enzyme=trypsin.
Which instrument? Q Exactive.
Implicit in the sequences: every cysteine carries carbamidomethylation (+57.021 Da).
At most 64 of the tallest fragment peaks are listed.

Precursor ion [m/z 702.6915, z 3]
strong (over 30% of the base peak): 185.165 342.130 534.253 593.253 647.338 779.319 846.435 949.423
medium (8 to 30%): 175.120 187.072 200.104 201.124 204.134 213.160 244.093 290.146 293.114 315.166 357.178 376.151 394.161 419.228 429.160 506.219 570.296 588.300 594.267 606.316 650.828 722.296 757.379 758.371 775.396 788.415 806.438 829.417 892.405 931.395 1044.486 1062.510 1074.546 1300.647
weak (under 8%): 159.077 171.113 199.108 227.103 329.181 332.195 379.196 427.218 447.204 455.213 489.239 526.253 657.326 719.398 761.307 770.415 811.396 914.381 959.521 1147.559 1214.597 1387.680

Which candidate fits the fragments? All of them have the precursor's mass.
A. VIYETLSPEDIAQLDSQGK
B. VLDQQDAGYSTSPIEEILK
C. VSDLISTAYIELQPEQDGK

A - VIYETLSPEDIAQLDSQGK. b and y ions with a match: 17 for A, 1 for B and 2 for C.

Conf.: 99%
Interpreted peaks:
- a(2), 185.17
- int(PE-CO), 199.11
- int(AQ), 200.10
- int(LS), 201.12
- y(2), 204.13
- b(2), 213.16
- int(PE), 227.10
- int(YE), 293.11
- y(3)-NH3, 315.17
- y(3), 332.20
- int(PED), 342.13
- int(QLD), 357.18
- int(YET-H2O), 376.15
- y(7)-H2O++, 379.20
- int(YET), 394.16
- y(4), 419.23
- int(LSPE), 427.22
- int(SPED), 429.16
- int(PEDI), 455.21
- int(PEDIA), 526.25
- y(5), 534.25
- b(5)-H2O, 588.30
- b(5), 606.32
- y(6), 647.34
- y(12)++, 650.83
- b(6), 719.40
- y(7)-H2O, 757.38
- y(7)-NH3, 758.37
- y(7), 775.40
- b(7)-H2O, 788.42
- b(7), 806.44
- y(8)-NH3, 829.42
- y(8), 846.44
- y(9), 959.52
- y(10), 1074.55
- b(10), 1147.56
- y(12), 1300.65
- y(13), 1387.68